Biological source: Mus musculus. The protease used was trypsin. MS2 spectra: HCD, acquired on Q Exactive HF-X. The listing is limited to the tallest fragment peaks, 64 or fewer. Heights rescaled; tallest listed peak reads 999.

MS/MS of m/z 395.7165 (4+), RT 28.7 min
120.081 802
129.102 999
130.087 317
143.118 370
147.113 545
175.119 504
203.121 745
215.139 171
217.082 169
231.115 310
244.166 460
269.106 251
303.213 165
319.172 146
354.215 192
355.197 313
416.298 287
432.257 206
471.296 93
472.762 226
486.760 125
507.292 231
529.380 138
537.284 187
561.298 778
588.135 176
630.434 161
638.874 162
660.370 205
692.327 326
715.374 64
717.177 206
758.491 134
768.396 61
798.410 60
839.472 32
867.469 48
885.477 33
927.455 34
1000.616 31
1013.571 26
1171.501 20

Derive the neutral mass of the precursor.
The m/z less the proton mass (1.00728), all multiplied by 4, is 1578.837 Da.

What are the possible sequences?
1) SSEFENKQTLLKR (confidence 99%)

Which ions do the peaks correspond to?
120.081 -> imm. F | 175.119 -> y1 | 303.213 -> y2 | 416.298 -> y3 | 471.296 -> int KQTL | 529.380 -> y4 | 630.434 -> y5 | 638.874 -> y10^2 | 758.491 -> y6 | 1000.616 -> y8